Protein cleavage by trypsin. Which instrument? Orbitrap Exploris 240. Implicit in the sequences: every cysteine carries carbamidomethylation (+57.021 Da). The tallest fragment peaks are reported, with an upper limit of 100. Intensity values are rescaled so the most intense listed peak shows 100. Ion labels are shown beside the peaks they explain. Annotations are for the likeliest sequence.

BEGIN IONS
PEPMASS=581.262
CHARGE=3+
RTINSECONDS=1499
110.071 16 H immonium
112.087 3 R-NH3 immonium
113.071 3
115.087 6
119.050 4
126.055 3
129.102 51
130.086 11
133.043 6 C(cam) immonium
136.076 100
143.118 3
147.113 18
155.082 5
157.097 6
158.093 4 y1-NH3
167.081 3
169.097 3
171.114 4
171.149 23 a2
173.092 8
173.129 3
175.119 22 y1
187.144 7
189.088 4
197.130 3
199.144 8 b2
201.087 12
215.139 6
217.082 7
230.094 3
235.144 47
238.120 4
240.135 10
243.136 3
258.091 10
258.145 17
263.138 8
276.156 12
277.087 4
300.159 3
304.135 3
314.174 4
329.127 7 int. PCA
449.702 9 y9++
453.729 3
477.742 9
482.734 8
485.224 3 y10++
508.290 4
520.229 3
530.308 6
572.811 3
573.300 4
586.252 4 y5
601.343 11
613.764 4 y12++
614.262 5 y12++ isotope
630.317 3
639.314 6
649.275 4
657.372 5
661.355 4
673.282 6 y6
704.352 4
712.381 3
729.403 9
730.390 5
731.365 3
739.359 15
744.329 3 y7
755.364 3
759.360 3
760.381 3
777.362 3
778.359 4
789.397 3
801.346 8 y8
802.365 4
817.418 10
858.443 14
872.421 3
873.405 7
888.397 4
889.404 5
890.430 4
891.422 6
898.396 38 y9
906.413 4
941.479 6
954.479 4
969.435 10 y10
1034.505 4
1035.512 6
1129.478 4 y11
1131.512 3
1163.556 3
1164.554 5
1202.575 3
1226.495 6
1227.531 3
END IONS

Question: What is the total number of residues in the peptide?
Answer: 17 residues in total.

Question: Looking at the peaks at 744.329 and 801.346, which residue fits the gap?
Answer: The gap amounts to 57.017; the matching residue is glycine (G) at residue mass 57.021.

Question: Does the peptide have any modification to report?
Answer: No.

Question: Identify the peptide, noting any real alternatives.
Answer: VVSETPCAPGASCGGHR
ID confidence: 0.99
Apparently also in the isolation window: GVM(ox)EQANLQR (2+, m/z 581.29): b2 157.097, b3 304.135, y4 530.308, y5 601.343, y6 729.403, y7 858.443